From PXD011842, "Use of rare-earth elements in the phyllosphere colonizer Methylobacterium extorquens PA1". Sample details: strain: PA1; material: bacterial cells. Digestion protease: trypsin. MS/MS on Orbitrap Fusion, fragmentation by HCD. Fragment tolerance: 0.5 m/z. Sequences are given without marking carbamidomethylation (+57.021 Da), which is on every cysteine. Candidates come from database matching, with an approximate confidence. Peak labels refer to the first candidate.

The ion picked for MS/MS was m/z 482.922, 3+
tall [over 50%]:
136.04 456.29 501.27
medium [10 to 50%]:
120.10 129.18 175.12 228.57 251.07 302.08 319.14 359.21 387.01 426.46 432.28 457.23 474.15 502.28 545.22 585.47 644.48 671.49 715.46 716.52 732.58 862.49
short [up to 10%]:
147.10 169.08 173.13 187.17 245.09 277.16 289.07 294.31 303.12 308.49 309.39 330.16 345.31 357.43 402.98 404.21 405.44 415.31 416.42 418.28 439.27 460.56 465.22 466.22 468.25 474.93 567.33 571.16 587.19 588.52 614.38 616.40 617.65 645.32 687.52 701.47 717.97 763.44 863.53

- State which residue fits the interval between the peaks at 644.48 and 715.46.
  Subtraction gives 70.98, which matches the residue mass of alanine (A) (71.04).

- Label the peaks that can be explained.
  y1+ 175.12
y4+ 456.29
y5+ 585.47
y6+ 732.58
b4+ 416.42
b6+ 644.48
b7+ 715.46
b8+ 862.49
y4-NH3+ 439.27
y5-H2O+ 567.33
y3+ or b3+ 359.21
imm. F 120.10
y4+ isotope 457.23
b6+ isotope 645.32
b8+ isotope 863.53

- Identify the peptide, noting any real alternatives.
  AMRGEVAFEPALR - confident, 99%

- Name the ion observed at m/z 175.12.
  The peak at m/z 175.12 belongs to y1+, i.e. the last residue (R), charge 1+.